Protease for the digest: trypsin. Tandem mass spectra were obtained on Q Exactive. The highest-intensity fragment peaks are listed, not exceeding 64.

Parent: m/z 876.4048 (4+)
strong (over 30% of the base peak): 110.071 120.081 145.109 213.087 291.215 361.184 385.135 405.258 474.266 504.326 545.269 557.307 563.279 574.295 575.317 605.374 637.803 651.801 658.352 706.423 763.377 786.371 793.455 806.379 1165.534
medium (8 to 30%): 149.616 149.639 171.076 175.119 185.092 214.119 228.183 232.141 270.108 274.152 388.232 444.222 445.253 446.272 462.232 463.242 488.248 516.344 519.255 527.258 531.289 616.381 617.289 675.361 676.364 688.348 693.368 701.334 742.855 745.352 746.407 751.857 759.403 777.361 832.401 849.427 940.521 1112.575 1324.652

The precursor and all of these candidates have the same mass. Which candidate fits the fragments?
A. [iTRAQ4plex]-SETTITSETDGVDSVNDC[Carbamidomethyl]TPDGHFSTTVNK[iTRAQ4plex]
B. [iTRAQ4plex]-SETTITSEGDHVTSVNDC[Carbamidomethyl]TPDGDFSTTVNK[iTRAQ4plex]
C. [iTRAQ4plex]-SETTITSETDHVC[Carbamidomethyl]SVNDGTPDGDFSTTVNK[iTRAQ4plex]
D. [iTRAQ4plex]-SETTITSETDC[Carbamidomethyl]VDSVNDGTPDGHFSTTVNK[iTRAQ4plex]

The answer is B, [iTRAQ4plex]-SETTITSEGDHVTSVNDC[Carbamidomethyl]TPDGDFSTTVNK[iTRAQ4plex]. The matched b and y ions number 12 for A, 18 for B, 14 for C and 12 for D.

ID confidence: high
Fragment assignments:
mz,ion
291.215,y1+
405.258,y2+
504.326,y3+
605.374,y4+
706.423,y5+
793.455,y6+
940.521,y7+
1112.575,y9+
1324.652,y11+
232.141,b1+
361.184,b2+
462.232,b3+
563.279,b4+
676.364,b5+
1165.534,b10+
651.801,b11++
701.334,b12++
751.857,b13++
388.232,y2-NH3+
444.222,b3-H2O+
545.269,b4-H2O+
658.352,b5-H2O+
759.403,b6-H2O+
742.855,b13-H2O++
786.371,b14-H2O++
185.092,internal-PD-CO
213.087,internal-PD
214.119,internal-VN
270.108,internal-PDG
385.135,internal-PDGD
110.071,imm H
120.081,imm F
145.109,cleaved tag